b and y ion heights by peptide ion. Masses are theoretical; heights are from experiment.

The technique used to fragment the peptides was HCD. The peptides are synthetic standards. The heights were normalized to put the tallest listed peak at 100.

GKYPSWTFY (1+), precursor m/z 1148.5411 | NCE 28
186.12 | 4.0 "b2"
329.15 | 5.0 "y2"
349.19 | 8.0 "b3"
430.20 | 3.0 "y3"
446.24 | 4.0 "b4"
533.27 | 9.0 "b5"
616.28 | 6.0 "y4"
703.31 | 1.0 "y5"
719.35 | 34.0 "b6"
800.36 | 100.0 "y6"
820.40 | 28.0 "b7"
963.42 | 43.0 "y7"
967.47 | 30.0 "b8"
1091.52 | 1.0 "y8"

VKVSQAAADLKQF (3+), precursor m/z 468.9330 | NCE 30
166.09 | 100.0 "y1"
228.17 | 18.0 "b2"
268.17 | 2.0 "y4^2"
271.67 | 12.0 "b5^2"
294.14 | 32.0 "y2"
307.19 | 28.0 "b6^2"
325.68 | 4.0 "y5^2"
327.24 | 8.0 "b3"
342.71 | 8.0 "b7^2"
361.20 | 5.0 "y6^2"
378.22 | 3.0 "b8^2"
422.24 | 55.0 "y3"
432.23 | 2.0 "y8^2"
435.74 | 8.0 "b9^2"
492.28 | 2.0 "b10^2"
535.32 | 45.0 "y4"
542.33 | 31.0 "b5"
613.37 | 96.0 "b6"
620.36 | 7.0 "b12^2"
650.35 | 51.0 "y5"
653.36 | 4.0 "y12^2"
684.40 | 34.0 "b7"
721.39 | 59.0 "y6"
755.44 | 5.0 "b8"
792.43 | 17.0 "y7"
863.46 | 6.0 "y8"
870.47 | 11.0 "b9"
983.55 | 2.0 "b10"

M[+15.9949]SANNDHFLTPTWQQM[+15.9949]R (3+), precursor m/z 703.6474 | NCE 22
175.12 | 1.6 "y1"
235.07 | 15.6 "b2"
306.11 | 4.7 "b3"
322.15 | 3.1 "y2"
382.68 | 6.2 "y5^2"
393.65 | 4.7 "b7^2"
450.21 | 9.4 "y3"
467.18 | 14.1 "b8^2"
481.73 | 100.0 "y7^2"
523.72 | 18.8 "b9^2"
532.25 | 17.2 "y8^2"
574.25 | 45.3 "b10^2"
578.27 | 15.6 "y4"
622.77 | 1.6 "b11^2"
673.30 | 6.2 "b12^2"
730.86 | 3.1 "y11^2"
764.35 | 15.6 "y5"
766.34 | 3.1 "b13^2"
786.28 | 3.1 "b7"
830.36 | 3.1 "b14^2"
845.39 | 3.1 "y13^2"
865.40 | 6.2 "y6"
894.39 | 1.6 "b15^2"
902.42 | 14.1 "y14^2"
933.35 | 1.6 "b8"
937.93 | 15.6 "y15^2"
962.45 | 51.6 "y7"
981.45 | 7.8 "y16^2"
1046.44 | 7.8 "b9"
1063.50 | 12.5 "y8"
1147.48 | 21.9 "b10"
1176.58 | 3.1 "y9"
1345.58 | 1.6 "b12"

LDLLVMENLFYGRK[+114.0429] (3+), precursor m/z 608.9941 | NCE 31
229.12 | 38.0 "b2"
261.16 | 7.0 "y1"
319.17 | 6.0 "y4^2"
342.20 | 54.0 "b3"
392.71 | 7.0 "y5^2"
417.26 | 4.0 "y2"
449.25 | 1.0 "y6^2"
455.29 | 10.0 "b4"
474.28 | 47.0 "y3"
506.27 | 2.0 "y7^2"
554.35 | 11.0 "b5"
570.79 | 4.0 "y8^2"
636.31 | 20.0 "y9^2"
637.34 | 99.0 "y4"
685.40 | 5.0 "b6"
685.85 | 22.0 "y10^2"
742.39 | 9.0 "y11^2"
784.41 | 100.0 "y5"
798.93 | 7.0 "y12^2"
814.44 | 5.0 "b7"
856.45 | 3.0 "y13^2"
897.49 | 18.0 "y6"
928.48 | 11.0 "b8"
1011.54 | 25.0 "y7"
1041.56 | 8.0 "b9"
1140.58 | 20.0 "y8"
1271.62 | 15.0 "y9"
1370.69 | 3.0 "y10"

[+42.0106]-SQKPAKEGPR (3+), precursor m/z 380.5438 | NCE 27
175.12 | 20.0 "y1"
272.17 | 16.0 "y2"
293.67 | 13.0 "y5^2"
329.19 | 69.0 "y3"
377.71 | 74.0 "y7^2"
386.20 | 7.0 "b3"
406.22 | 10.0 "b7^2"
441.76 | 56.0 "y8^2"
458.24 | 100.0 "y4"
483.26 | 6.0 "b4"
505.79 | 27.0 "y9^2"
554.29 | 14.0 "b5"
586.33 | 6.0 "y5"
657.37 | 9.0 "y6"
682.39 | 6.0 "b6"
754.42 | 36.0 "y7"

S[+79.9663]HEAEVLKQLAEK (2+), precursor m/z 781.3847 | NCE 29
147.11 | 29.0 "y1"
276.16 | 37.0 "y2"
305.06 | 48.0 "b2"
347.19 | 54.0 "y3"
434.11 | 37.0 "b3"
460.28 | 35.0 "y4"
505.14 | 16.0 "b4"
551.75 | 3.0 "b9^2"
564.83 | 3.0 "y10^2"
588.34 | 32.0 "y5"
608.29 | 4.0 "b10^2"
629.36 | 13.0 "y11^2"
634.19 | 20.0 "b5"
643.81 | 3.0 "b11^2"
697.89 | 51.0 "y12^2"
708.33 | 9.0 "b12^2"
716.43 | 45.0 "y6"
733.26 | 15.0 "b6"
829.51 | 53.0 "y7"
846.34 | 15.0 "b7"
928.58 | 42.0 "y8"
974.43 | 2.0 "b8"
1057.63 | 45.0 "y9"
1102.49 | 3.0 "b9"
1128.66 | 100.0 "y10"
1215.58 | 4.0 "b10"
1257.70 | 46.0 "y11"
1286.61 | 4.0 "b11"

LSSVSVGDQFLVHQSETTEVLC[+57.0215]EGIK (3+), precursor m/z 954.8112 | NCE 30
147.11 | 2.0 "y1"
159.11 | 7.0 "y3^2"
201.12 | 9.0 "b2"
288.16 | 5.0 "b3"
317.22 | 6.0 "y3"
446.26 | 2.0 "y4"
474.26 | 1.0 "b5"
606.29 | 6.0 "y5"
719.38 | 7.0 "y6"
815.89 | 11.0 "y14^2"
818.44 | 5.0 "y7"
865.42 | 7.0 "y15^2"
947.49 | 11.0 "y8"
995.50 | 2.0 "y17^2"
1059.53 | 7.0 "y18^2"
1117.04 | 6.0 "y19^2"
1145.55 | 100.0 "y20^2"
1149.58 | 5.0 "y10"
1195.09 | 13.0 "y21^2"
1238.60 | 35.0 "y22^2"
1288.14 | 2.0 "y23^2"
1331.66 | 5.0 "y24^2"
1365.66 | 8.0 "y12"
1375.17 | 4.0 "y25^2"
1493.72 | 2.0 "y13"
1630.77 | 8.0 "y14"
1729.84 | 2.0 "y15"

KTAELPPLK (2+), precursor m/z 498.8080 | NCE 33
147.11 | 21.0 "y1"
230.15 | 4.0 "b2"
260.20 | 6.0 "y2"
320.69 | 7.0 "b6^2"
357.25 | 14.0 "y3"
430.23 | 3.0 "b4"
454.30 | 100.0 "y4"
543.31 | 29.0 "b5"
567.39 | 13.0 "y5"
640.37 | 9.0 "b6"
696.43 | 5.0 "y6"
737.42 | 2.0 "b7"
767.47 | 24.0 "y7"
850.50 | 8.0 "b8"
868.51 | 28.0 "y8"

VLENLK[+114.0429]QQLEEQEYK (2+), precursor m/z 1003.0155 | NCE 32
147.11 | 22.0 "y1"
213.16 | 66.0 "b2"
310.18 | 63.0 "y2"
342.20 | 21.0 "b3"
439.22 | 36.0 "y3"
456.25 | 45.0 "b4"
470.27 | 34.0 "b7^2"
567.28 | 41.0 "y4"
569.33 | 37.0 "b5"
696.32 | 62.0 "y5"
718.85 | 16.0 "y10^2"
775.40 | 11.0 "y11^2"
811.47 | 21.0 "b6"
825.36 | 77.0 "y6"
832.42 | 6.0 "y12^2"
896.94 | 8.0 "y13^2"
938.45 | 76.0 "y7"
953.48 | 5.0 "y14^2"
1066.51 | 68.0 "y8"
1180.67 | 4.0 "b9"
1194.56 | 100.0 "y9"
1309.71 | 4.0 "b10"
1436.70 | 73.0 "y10"
1549.79 | 18.0 "y11"
1663.83 | 15.0 "y12"
1792.87 | 7.0 "y13"

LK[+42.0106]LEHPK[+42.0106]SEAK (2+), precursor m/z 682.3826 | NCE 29
147.11 | 22.0 "y1"
218.15 | 41.0 "y2"
284.20 | 100.0 "b2"
347.19 | 4.0 "y3"
397.28 | 26.0 "b3"
419.72 | 8.0 "y7^2"
434.22 | 14.0 "y4"
465.77 | 1.0 "b7^2"
484.25 | 8.0 "y8^2"
509.29 | 1.0 "b8^2"
526.32 | 13.0 "b4"
540.79 | 16.0 "y9^2"
573.81 | 6.0 "b9^2"
604.33 | 9.0 "y5"
609.33 | 2.0 "b10^2"
625.84 | 40.0 "y10^2"
663.38 | 37.0 "b5"
701.38 | 98.0 "y6"
760.44 | 1.0 "b6"
838.44 | 34.0 "y7"
930.54 | 7.0 "b7"
967.48 | 30.0 "y8"
1017.57 | 3.0 "b8"
1080.57 | 70.0 "y9"
1146.62 | 20.0 "b9"
1217.65 | 11.0 "b10"
1250.67 | 3.0 "y10"

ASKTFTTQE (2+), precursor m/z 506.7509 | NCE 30
148.06 | 100.0 "y1"
159.08 | 37.0 "b2"
276.12 | 50.0 "y2"
287.17 | 16.0 "b3"
318.67 | 6.0 "b6^2"
377.17 | 24.0 "y3"
388.22 | 25.0 "b4"
478.21 | 11.0 "y4"
535.29 | 27.0 "b5"
636.34 | 57.0 "b6"
737.38 | 37.0 "b7"
854.43 | 29.0 "y7"
865.44 | 16.0 "b8"
941.46 | 19.0 "y8"